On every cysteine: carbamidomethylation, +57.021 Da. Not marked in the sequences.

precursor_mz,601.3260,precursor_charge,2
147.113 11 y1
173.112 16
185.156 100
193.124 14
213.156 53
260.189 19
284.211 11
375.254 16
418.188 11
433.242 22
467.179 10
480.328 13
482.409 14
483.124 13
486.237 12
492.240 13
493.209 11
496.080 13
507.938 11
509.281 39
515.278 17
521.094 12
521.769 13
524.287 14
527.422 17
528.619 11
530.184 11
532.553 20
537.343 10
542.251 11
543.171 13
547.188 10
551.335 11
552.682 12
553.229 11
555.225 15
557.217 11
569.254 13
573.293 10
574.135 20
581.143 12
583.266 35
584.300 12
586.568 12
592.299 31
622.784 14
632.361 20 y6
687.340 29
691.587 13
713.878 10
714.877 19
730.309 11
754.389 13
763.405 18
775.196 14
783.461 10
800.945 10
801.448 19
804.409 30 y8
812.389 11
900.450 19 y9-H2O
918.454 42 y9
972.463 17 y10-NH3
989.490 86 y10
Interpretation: VLANGDGTVDLK
Match confidence: fairly high, 90%
Modifications: none | Explained intensity: 19% | Bonds covered: 5 of 11 | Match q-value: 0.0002 | Order not shown by the fragments: V1-L2, G5-D6, G7-L11

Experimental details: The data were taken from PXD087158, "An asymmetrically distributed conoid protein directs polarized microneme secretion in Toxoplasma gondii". organism=Toxoplasma gondii ME49. Conditions of this sample: extract: streptavidin enrichment of biotinylated proteins, in-gel tryptic digest. The sample was digested using trypsin.